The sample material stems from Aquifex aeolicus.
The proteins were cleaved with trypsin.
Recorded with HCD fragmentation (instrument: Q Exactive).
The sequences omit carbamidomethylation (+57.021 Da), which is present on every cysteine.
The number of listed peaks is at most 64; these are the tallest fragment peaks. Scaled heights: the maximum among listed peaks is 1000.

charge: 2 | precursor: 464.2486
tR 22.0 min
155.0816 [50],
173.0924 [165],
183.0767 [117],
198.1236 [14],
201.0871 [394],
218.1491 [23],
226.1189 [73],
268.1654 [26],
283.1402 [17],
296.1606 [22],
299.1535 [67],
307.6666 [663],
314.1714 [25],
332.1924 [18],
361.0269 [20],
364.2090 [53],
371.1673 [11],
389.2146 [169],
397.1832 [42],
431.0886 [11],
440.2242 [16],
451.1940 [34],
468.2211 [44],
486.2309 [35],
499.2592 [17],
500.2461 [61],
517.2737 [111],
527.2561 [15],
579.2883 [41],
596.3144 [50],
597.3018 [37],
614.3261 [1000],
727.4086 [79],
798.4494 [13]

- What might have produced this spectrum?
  {"EALPQGNAK": "99%"}

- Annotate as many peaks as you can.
  173.0924 is a2, 183.0767 is b2-18, 198.1236 is int PQ-28, 201.0871 is b2, 218.1491 is y2, 226.1189 is int PQ, 283.1402 is int PQG, 296.1606 is b3-18, 299.1535 is y6-17(2+), 307.6666 is y6(2+), 314.1714 is b3, 332.1924 is y3, 364.2090 is y7(2+), 371.1673 is int QGNA, 389.2146 is y4, 397.1832 is int PQGN, 468.2211 is int PQGNA, 500.2461 is y5-17, 517.2737 is y5, 597.3018 is y6-17, 614.3261 is y6, 727.4086 is y7, 798.4494 is y8

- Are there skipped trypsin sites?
  The peptide contains none.

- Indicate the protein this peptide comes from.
  Large ribosomal subunit protein uL14 (rplN, O67570), residues 44 to 52.

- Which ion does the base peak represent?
  m/z: 614.3261 | Ion: y6 | Description: the last 6 residues (PQGNAK), charge 1+